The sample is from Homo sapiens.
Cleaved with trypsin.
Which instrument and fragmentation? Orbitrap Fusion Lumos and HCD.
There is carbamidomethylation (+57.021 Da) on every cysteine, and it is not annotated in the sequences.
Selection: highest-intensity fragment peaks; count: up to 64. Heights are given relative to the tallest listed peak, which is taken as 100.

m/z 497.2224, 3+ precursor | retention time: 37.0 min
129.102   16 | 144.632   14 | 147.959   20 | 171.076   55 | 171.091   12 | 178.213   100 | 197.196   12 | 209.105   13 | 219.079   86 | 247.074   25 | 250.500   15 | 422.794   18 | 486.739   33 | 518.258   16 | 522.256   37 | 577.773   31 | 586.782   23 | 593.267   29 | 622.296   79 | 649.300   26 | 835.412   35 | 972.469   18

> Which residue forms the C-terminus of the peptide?
Arginine, R.

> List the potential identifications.
DMAEAHK[GG]EAMSR
Est. probability: 0.99
Also possible: none found

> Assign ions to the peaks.
209.105 is internal AH, 219.079 is a2, 247.074 is b2, 486.739 is y7(2+), 522.256 is y8(2+), 577.773 is y9-18(2+), 586.782 is y9(2+), 593.267 is y5, 622.296 is y10(2+), 835.412 is y6, 972.469 is y7

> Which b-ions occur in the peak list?
b2.

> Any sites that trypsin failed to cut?
Missed sites: 0.

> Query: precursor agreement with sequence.
The m/z should be 497.2223 in theory, so the error is +0.3 ppm.